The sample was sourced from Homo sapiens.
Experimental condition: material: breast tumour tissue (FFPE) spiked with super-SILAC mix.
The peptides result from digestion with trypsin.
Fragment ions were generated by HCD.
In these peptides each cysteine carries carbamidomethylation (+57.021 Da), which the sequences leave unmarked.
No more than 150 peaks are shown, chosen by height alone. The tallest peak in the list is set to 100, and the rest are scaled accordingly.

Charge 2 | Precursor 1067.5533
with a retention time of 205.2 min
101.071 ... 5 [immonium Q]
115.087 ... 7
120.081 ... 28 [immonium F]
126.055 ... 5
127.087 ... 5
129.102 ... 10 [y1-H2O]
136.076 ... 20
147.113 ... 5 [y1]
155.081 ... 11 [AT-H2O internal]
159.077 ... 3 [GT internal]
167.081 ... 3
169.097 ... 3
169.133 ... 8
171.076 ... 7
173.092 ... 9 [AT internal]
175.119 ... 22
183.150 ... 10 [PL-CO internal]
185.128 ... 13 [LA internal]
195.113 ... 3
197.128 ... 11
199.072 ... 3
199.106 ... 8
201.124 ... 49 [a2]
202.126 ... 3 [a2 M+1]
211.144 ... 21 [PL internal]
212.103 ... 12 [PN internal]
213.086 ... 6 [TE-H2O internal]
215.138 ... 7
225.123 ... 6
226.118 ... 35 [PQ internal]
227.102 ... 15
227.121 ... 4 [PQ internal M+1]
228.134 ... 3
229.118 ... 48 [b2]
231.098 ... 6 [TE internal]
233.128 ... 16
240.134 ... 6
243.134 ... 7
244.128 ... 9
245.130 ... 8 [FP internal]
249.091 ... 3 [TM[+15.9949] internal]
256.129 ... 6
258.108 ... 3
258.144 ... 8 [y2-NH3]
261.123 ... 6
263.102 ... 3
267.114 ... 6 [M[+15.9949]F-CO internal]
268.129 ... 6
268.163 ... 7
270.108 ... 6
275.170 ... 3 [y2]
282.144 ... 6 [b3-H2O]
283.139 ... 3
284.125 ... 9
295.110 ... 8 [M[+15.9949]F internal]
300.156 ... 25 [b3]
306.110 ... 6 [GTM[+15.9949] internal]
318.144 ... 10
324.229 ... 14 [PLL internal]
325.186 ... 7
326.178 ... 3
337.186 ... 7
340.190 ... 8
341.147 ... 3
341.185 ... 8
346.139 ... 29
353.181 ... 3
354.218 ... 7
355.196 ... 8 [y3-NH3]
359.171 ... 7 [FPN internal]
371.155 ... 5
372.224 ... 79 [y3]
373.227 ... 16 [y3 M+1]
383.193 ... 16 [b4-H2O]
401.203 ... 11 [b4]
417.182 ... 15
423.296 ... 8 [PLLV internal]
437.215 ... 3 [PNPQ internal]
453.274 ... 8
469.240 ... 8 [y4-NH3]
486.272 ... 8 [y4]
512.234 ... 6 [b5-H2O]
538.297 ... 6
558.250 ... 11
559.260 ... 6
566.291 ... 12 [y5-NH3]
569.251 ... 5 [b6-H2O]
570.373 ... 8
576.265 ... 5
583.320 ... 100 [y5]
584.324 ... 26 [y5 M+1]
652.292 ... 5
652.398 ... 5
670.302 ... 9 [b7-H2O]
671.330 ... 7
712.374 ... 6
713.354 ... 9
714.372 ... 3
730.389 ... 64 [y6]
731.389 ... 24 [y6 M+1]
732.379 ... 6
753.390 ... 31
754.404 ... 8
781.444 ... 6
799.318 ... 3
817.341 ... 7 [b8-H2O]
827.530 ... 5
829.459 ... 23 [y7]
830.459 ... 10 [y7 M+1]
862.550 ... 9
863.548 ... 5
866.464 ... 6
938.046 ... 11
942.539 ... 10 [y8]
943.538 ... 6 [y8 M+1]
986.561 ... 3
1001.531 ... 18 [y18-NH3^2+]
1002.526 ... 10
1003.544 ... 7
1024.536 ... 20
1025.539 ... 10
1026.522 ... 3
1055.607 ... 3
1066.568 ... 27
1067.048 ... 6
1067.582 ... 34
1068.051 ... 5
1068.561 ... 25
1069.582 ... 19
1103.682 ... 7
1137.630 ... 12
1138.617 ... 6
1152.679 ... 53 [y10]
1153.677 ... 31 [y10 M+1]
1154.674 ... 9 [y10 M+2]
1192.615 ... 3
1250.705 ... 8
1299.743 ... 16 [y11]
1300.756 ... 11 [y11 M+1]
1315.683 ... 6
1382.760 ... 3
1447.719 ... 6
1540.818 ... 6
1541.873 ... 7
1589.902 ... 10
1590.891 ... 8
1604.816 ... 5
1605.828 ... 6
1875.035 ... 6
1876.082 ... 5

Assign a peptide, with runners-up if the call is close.
1) DLATEGTM[+15.9949]FPLLVFPNPQK: 99%

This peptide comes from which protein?
Intermembrane lipid transfer protein VPS13D (VPS13D, Q5THJ4), residues 559 to 577.